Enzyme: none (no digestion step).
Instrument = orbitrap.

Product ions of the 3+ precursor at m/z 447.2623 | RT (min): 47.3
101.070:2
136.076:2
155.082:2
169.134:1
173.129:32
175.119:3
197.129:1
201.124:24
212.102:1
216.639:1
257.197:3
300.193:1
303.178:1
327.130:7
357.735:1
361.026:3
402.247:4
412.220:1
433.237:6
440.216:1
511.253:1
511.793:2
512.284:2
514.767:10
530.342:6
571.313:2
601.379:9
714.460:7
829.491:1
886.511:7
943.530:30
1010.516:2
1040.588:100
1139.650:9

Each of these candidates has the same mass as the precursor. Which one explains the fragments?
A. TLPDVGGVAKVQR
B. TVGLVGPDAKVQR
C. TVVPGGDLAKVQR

Option C. b and y ions matched to peaks: 5 for A, 7 for B and 14 for C.

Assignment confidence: confident, 99%
Explained peaks: {"y1": 175.119, "y2": 303.178, "y3": 402.247, "y4": 530.342, "y5": 601.379, "y6": 714.460, "y6 2+": 357.735, "y7": 829.491, "y8": 886.511, "y9": 943.530, "y10": 1040.588, "y11": 1139.650, "b2": 201.124, "b3": 300.193, "y10-H2O 2+": 511.793, "y10-NH3 2+": 512.284, "a2": 173.129, "int PG": 155.082, "int VP-CO": 169.134, "int VP": 197.129, "int PGG": 212.102, "int PGGD": 327.130, "int PGGDL": 440.216, "int PGGDLA": 511.253, "imm Q": 101.070}